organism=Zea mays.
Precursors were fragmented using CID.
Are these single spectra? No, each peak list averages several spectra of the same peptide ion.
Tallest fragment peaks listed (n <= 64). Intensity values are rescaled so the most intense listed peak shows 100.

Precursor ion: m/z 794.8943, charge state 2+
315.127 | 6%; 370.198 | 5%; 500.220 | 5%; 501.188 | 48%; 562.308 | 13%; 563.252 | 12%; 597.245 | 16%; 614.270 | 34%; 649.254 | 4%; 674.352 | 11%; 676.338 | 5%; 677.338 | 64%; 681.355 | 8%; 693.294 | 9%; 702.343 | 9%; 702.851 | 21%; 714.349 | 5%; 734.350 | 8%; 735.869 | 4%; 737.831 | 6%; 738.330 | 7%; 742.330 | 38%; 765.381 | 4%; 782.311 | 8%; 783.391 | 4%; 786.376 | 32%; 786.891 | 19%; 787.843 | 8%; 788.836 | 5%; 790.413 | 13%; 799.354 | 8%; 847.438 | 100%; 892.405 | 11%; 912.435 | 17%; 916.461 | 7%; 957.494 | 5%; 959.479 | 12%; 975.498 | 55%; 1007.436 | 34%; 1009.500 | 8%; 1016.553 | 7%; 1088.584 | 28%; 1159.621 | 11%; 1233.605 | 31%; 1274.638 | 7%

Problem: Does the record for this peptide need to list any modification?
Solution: Yes, as follows: deamidation on N10.

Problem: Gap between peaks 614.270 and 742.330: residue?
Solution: Between the peaks lies a gap of 128.060, matching glutamine (Q), for which the residue mass is 128.059.

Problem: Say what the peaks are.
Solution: y6 562.308; y7 677.338; y8 790.413; y9 847.438; y10 975.498; y11 1088.584; y12 1159.621; y13 1274.638; y14 2+ 702.343; b3 315.127; b5 501.188; b6 614.270; b7 742.330; b8 799.354; b9 912.435; y10-H2O 957.494; b6-NH3 597.245; b8-NH3 782.311; parent-NH3 2+ 786.376; ALQG internal 370.198

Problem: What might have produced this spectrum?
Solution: NAEDALQGLN[+0.9840]GSTIGK (prob. 99%)

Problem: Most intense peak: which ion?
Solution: m/z 847.438 is assigned as y9, that is, the last 9 residues (GLNGSTIGK), charge 1+.